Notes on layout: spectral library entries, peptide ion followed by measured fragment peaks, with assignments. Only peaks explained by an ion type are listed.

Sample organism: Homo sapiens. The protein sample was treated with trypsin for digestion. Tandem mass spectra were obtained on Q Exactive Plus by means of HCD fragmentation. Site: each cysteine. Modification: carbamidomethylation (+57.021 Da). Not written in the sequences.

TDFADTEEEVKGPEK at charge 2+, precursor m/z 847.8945
102.0555, 7 = immonium E;
120.0808, 100 = immonium F;
129.1023, 34 = y1-H2O;
130.0863, 19 = y1-NH3;
147.1127, 25 = y1;
155.0812, 6 = int GP;
189.0868, 13 = a2;
191.1183, 8 = int FA-CO;
217.0817, 52 = b2;
219.1124, 14 = int FA;
258.1451, 12 = y2-H2O;
334.1393, 20 = int DFA;
346.1365, 8 = b3-H2O;
355.1959, 11 = y3-H2O;
364.1500, 43 = b3;
412.2185, 6 = y4-H2O;
430.2291, 62 = y4;
435.1885, 13 = b4;
532.2074, 6 = b5-H2O;
550.2124, 7 = b5;
558.3246, 31 = y5;
573.2867, 7 = y10²⁺;
657.3935, 17 = y6;
666.3199, 10 = y12²⁺;
739.8529, 16 = y13²⁺;
786.4321, 16 = y7;
897.4653, 7 = y8-H2O;
915.4780, 29 = y8;
1044.5186, 21 = y9;
1145.5652, 31 = y10;
1242.5731, 7 = y11-H2O;
1260.5966, 38 = y11;
1331.6377, 22 = y12
Assignment confidence: 99%

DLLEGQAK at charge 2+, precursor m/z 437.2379
101.0711, 2 = immonium Q;
102.0551, 4 = immonium E;
129.1021, 9 = y1-H2O;
130.0863, 4 = y1-NH3;
147.1125, 7 = y1;
158.0919, 2 = int GQ-CO;
186.0869, 5 = int GQ;
200.1391, 2 = y2-H2O;
201.1230, 100 = a2;
215.1387, 20 = int LE-CO;
218.1496, 12 = y2;
225.1232, 4 = int LE-H2O;
229.1178, 25 = b2;
243.1333, 10 = int LE;
257.1231, 2 = int GQA;
297.1188, 8 = int EGQ-H2O;
315.1295, 6 = int EGQ;
328.1970, 2 = y3-H2O;
329.1802, 3 = y3-NH3;
342.2011, 2 = b3;
346.2097, 2 = y3;
386.2043, 1 = y4-NH3;
403.2292, 26 = y4;
428.2121, 2 = int LEGQ;
471.2493, 1 = b4;
514.2614, 8 = y5-H2O;
532.2719, 29 = y5;
645.3552, 37 = y6
Assignment confidence: 99%

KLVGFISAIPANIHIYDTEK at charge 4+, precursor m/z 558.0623
102.0551, 7 = immonium E;
110.0714, 28 = immonium H;
120.0808, 58 = immonium F;
129.1022, 51 = y1-H2O;
130.0862, 18 = y1-NH3;
136.0755, 11 = immonium Y;
141.1020, 21 = int PA-CO;
147.1126, 45 = y1;
159.0761, 9 = int SA;
169.0969, 24 = int PA;
173.1282, 11 = int IS-CO;
185.1647, 8 = int LV-CO;
201.1232, 10 = int IS;
213.1593, 8 = int LV;
223.1553, 6 = int IH-CO;
251.1510, 9 = int IH;
258.1436, 8 = y2-H2O;
283.1395, 48 = int PAN;
304.1652, 7 = int VGF;
364.2279, 17 = b7-H2O²⁺;
377.2022, 26 = y3;
396.2243, 15 = int IPAN;
417.2492, 6 = int LVGF;
434.2204, 16 = y11³⁺;
453.2211, 10 = y7²⁺;
492.2272, 10 = y4;
517.3513, 9 = a5;
533.2817, 25 = int PANIH;
545.3442, 58 = b5;
566.7847, 12 = y9²⁺;
602.3022, 15 = y10²⁺;
641.8212, 7 = y11-H2O²⁺;
642.3213, 10 = y11-NH3²⁺;
646.3700, 17 = int PANIHI;
650.8291, 100 = y11²⁺;
655.2903, 28 = y5;
658.4300, 20 = b6;
727.4495, 21 = b7-H2O;
745.4611, 11 = b7;
768.3748, 28 = y6;
798.4927, 10 = b8-H2O;
816.4971, 62 = b8;
905.4343, 45 = y7;
1018.5162, 8 = y8;
1132.5623, 13 = y9;
1300.6516, 13 = y11
Assignment confidence: 99%

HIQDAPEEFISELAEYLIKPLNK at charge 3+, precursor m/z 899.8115
102.0552, 13 = immonium E;
110.0712, 27 = immonium H;
120.0808, 86 = immonium F;
129.1023, 25 = y1-H2O;
130.0862, 7 = y1-NH3;
136.0755, 20 = immonium Y;
147.1122, 10 = y1;
185.1283, 7 = int LA;
201.0863, 7 = int AE;
217.0817, 10 = int SE;
223.1548, 40 = a2;
227.1021, 7 = int PE;
242.1855, 8 = int IK;
251.1499, 29 = b2;
261.1564, 30 = y2;
314.1694, 7 = int ELA;
325.1873, 7 = int PLN;
356.1454, 20 = int PEE;
361.1967, 13 = b3-H2O;
364.1502, 8 = int AEY;
406.1967, 9 = int EYL;
453.2833, 9 = y4-H2O;
454.2682, 7 = y4-NH3;
460.7061, 17 = b8²⁺;
471.2922, 100 = y4;
477.2320, 15 = int EFIS;
494.2340, 12 = b4;
494.8139, 7 = y8²⁺;
503.2124, 7 = int PEEF;
534.2419, 23 = b9²⁺;
565.2717, 49 = b5;
590.7847, 21 = b10²⁺;
599.3871, 41 = y5;
625.2928, 12 = b11-H2O²⁺;
625.7983, 13 = b11-NH3²⁺;
634.3002, 8 = b11²⁺;
689.8124, 11 = b12-H2O²⁺;
712.4721, 24 = y6;
755.3602, 6 = b13²⁺;
755.8632, 8 = b13²⁺ M+1;
791.3720, 21 = b7;
825.5558, 19 = y7;
920.4088, 75 = b8;
988.6211, 21 = y8;
1067.4750, 64 = b9;
1100.6367, 6 = y9-NH3;
1117.6654, 21 = y9;
1180.5648, 18 = b10;
1188.7006, 23 = y10;
1249.5638, 6 = b11-H2O;
1301.7660, 7 = y11;
1396.6326, 15 = b12;
1430.8013, 6 = y12;
1517.8641, 14 = y13
Assignment confidence: 99%

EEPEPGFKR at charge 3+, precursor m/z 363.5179
102.0551, 26 = a1;
112.0872, 5 = immonium R-NH3;
120.0809, 22 = immonium F;
158.0921, 5 = y1-NH3;
175.1187, 41 = y1;
231.0972, 17 = a2;
241.0813, 14 = b2-H2O;
254.1552, 4 = y4²⁺;
277.4885, 27 = y7³⁺;
302.6815, 55 = y5²⁺;
303.2143, 8 = y2;
358.1973, 29 = y6-H2O²⁺;
450.2820, 6 = y3;
507.3030, 27 = y4;
587.3339, 6 = y5-NH3;
604.3558, 100 = y5;
733.3998, 6 = y6
Assignment confidence: 99%